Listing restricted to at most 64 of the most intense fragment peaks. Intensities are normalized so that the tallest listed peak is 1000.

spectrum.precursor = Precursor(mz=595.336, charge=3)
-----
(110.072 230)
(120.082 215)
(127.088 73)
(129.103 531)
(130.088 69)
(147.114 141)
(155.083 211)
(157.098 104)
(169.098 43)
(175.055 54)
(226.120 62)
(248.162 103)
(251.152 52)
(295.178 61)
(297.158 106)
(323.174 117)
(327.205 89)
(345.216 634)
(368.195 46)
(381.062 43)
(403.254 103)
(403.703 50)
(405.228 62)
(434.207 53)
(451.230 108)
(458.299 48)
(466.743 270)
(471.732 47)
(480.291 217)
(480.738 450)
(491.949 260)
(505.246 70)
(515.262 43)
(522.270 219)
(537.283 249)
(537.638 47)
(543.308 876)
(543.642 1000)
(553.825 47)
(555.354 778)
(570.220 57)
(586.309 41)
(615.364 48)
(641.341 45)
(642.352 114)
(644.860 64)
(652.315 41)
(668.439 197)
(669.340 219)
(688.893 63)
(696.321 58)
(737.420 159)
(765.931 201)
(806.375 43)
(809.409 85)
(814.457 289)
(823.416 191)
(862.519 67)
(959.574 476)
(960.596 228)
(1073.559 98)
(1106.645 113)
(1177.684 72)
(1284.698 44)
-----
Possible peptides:
* GVPGPAQAFPGHLPLPTK (99%)
Formula: C84H130N22O21
Explained intensity: 73%
Bond coverage: 15 of 17
From protein: Myosin light chain kinase 3 (MYLK3, Q32MK0)
Measured neutral mass: 1782.986 Da
Residues whose order the peaks leave open: G1-V2, A6-Q7
Peak annotations: {"147.114": "y1 +K", "248.162": "y2 +T", "345.216": "y3 +P", "458.299": "y4 +L", "555.354": "y5 +P", "668.439": "y6 +L", "403.254": "y7^2+ +H", "862.519": "y8 +G", "959.574": "y9 +P", "480.291": "y9^2+", "1106.645": "y10 +F", "553.825": "y10^2+", "1177.684": "y11 +A", "688.893": "y13^2+ +AQ", "737.420": "y14^2+ +P", "765.931": "y15^2+ +G", "814.457": "y16^2+ +P", "543.308": "y16^3+", "157.098": "b2 +GV", "130.088": "y1-NH3", "327.205": "y3-H2O", "644.860": "y12-NH3^2+", "129.103": "a2", "127.088": "int(PG-CO)", "155.083": "int(PG)", "169.098": "int(PA)", "226.120": "int(GPA)", "251.152": "int(HL)", "297.158": "int(PAQ)", "323.174": "int(PGPA)", "368.195": "int(PAQA)", "405.228": "int(PGHL)", "451.230": "int(PGPAQ)", "515.262": "int(PAQAF)", "522.270": "int(PGPAQA)", "615.364": "int(PGHLPL)", "110.072": "H immonium", "120.082": "F immonium", "543.642": "y16^3+ iso1"}

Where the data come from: Sample: Homo sapiens. Frag. method: HCD.